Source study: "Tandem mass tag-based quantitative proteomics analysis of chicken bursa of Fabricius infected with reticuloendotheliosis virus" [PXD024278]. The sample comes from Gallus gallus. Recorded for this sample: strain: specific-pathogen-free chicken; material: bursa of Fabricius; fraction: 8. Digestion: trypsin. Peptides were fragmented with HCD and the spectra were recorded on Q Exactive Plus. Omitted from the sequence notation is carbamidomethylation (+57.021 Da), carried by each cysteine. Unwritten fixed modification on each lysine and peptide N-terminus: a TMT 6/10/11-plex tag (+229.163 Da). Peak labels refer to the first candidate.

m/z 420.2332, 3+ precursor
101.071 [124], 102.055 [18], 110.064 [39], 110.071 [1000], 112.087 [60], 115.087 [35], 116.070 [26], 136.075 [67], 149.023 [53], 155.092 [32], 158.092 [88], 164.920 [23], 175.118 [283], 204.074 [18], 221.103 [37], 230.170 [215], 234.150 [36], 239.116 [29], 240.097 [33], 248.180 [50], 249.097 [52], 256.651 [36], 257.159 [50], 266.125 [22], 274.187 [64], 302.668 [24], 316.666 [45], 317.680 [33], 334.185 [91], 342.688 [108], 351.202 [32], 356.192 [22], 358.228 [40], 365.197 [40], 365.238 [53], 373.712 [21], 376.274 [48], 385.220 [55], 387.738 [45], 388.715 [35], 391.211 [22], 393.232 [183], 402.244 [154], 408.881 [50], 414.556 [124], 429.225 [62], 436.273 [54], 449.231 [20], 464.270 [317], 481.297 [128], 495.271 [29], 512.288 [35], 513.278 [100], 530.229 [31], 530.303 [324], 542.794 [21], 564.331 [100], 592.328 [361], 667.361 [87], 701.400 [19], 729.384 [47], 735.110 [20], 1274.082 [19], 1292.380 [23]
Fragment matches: [(175.12, "y1"), (274.19, "y2"), (402.24, "y3"), (530.30, "y4"), (667.36, "y5"), (334.19, "y5 2+"), (393.23, "b1"), (464.27, "b2"), (592.33, "b3"), (729.38, "b4"), (365.20, "b4 2+"), (429.23, "b5 2+"), (542.79, "b7 2+"), (158.09, "y1-NH3"), (257.16, "y2-NH3"), (385.22, "y3-NH3"), (513.28, "y4-NH3"), (356.19, "b4-H2O 2+"), (365.24, "a1"), (436.27, "a2"), (564.33, "a3"), (414.56, "p-NH3 3+"), (266.13, "int QH"), (101.07, "immonium Q"), (110.07, "immonium H"), (112.09, "immonium R-NH3"), (136.08, "immonium Y"), (230.17, "whole tag")]
Possible peptides:
#1 YAQHQQVR: near certain, 99%
Modifications: only the fixed ones; Chemical formula: C52[13C]4H88N17[15N]O15; Calculated mass: 1257.6781 Da; Mass error: -0.3 ppm; Intensity explained: 76%; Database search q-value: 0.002; Protein's organism: Gallus gallus; Order not shown by the fragments: none